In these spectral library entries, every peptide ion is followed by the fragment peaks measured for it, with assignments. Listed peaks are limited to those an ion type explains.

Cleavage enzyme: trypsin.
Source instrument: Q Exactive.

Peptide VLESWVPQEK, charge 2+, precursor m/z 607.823
101.07	2	imm(Q)
102.06	3	imm(E)
129.10	11	y1-H2O
130.09	5	y1-NH3
147.11	8	y1
159.09	16	imm(W)
185.16	67	a2
198.12	2	PQ-CO internal
213.16	25	b2
215.14	8	LE-CO internal
226.12	23	PQ internal
243.13	5	LE internal
258.11	2	QE internal
258.14	7	y2-H2O
274.12	6	SW internal
276.15	11	y2
342.20	3	b3
355.16	21	PQE internal
373.19	2	SWV internal
385.15	7	ESW-H2O internal
386.20	5	y3-H2O
387.19	2	y3-NH3
403.16	3	ESW internal
404.21	3	y3
483.25	3	y4-H2O
501.27	100	y4
600.33	7	y5
873.44	7	y7
1002.47	3	y8
Probability: 0.99

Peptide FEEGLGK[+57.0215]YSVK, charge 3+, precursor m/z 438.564
120.08	100	imm(F)
129.10	15	y1-H2O
130.09	13	y1-NH3
136.08	9	imm(Y)
147.11	17	y1
187.07	3	EG internal
246.18	3	y2
249.12	22	a2
277.12	5	b2
333.21	6	y3
369.71	3	y6(2+)
406.21	2	GK[+57.0215]Y internal
426.26	2	y7(2+)
478.27	2	y4-H2O
493.24	2	GK[+57.0215]YS internal
496.28	11	y4
681.40	3	y5
738.42	25	y6
851.50	2	y7
908.52	16	y8
1019.55	7	y9-H2O
Probability: 0.90

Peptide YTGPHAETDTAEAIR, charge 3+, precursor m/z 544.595
127.09	6	GP-CO internal
136.08	100	imm(Y)
155.08	6	GP internal
173.09	7	TA internal
175.12	45	y1
235.12	11	PH internal
237.12	28	a2
265.12	8	b2
271.18	7	y2-NH3
288.20	7	y2
292.14	11	GPH internal
359.24	43	y3
363.18	7	GPHA internal
393.19	6	TGPH internal
470.27	7	y4-H2O
488.28	73	y4
559.32	55	y5
607.30	12	y11(2+)
660.37	40	y6
738.32	6	b7-H2O
756.33	7	b7
775.40	14	y7
876.44	19	y8
954.40	6	b9-H2O
972.41	26	b9
987.47	6	y9-H2O
1005.49	33	y9
1055.44	10	b10-H2O
1058.51	13	y10-H2O
1076.52	53	y10
1213.58	11	y11
1367.66	6	y13
1468.70	18	y14
Probability: 0.99